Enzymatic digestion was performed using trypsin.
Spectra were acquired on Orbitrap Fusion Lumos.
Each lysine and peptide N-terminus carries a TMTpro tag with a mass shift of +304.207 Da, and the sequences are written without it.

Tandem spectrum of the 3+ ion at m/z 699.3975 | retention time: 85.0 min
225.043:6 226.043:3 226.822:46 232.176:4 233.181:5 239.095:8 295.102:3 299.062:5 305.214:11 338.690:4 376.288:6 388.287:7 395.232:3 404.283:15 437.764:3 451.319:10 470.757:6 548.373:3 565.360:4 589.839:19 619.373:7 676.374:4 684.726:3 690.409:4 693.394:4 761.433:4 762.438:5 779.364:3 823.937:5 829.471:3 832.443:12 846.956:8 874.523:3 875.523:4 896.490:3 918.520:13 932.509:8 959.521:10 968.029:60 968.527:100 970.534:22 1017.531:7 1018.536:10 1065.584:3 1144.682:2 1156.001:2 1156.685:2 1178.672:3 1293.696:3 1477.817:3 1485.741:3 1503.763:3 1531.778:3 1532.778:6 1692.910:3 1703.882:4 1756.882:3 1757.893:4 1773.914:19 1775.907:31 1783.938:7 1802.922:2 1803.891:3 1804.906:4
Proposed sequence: no reliable match